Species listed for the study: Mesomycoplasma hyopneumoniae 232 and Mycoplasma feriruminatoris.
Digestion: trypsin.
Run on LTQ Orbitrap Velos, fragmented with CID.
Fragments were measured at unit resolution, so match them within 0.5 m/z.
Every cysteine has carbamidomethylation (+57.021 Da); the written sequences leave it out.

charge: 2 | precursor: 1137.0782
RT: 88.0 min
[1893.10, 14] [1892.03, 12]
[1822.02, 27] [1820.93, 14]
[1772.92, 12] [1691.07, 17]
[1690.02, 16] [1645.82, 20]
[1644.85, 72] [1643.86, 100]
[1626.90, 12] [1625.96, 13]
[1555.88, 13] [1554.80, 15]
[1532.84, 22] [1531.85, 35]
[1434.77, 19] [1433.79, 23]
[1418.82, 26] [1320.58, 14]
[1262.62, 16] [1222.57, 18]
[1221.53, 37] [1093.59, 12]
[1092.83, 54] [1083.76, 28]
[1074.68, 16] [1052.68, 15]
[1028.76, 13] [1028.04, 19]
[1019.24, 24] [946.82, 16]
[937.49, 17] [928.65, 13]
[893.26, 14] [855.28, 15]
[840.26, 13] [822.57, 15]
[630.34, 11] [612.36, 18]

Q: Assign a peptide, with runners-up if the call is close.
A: ASIETGAPILVHTQLGTMAYEA
Certainty: firm

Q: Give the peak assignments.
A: 612.36 (b7-H2O), 630.34 (b7), 822.57 (y15 2+ or b9-H2O), 855.28 (y8), 1028.04 (b20 2+), 1052.68 (b11), 1092.83 (b21 2+ or y21-H2O 2+), 1221.53 (y11), 1222.57 (y11 M+1), 1320.58 (y12), 1418.82 (b14), 1433.79 (y13), 1434.77 (y13 M+1), 1531.85 (b15), 1532.84 (b15 M+1), 1643.86 (y15), 1644.85 (y15 M+1), 1690.02 (b17), 1691.07 (b17 M+1), 1820.93 (b18), 1892.03 (b19), 1893.10 (b19 M+1)

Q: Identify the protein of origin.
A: Phosphotriesterase-related protein (mhp389, Q600R5, Mesomycoplasma hyopneumoniae), residues 173 to 194.

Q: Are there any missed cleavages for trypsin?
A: No, none.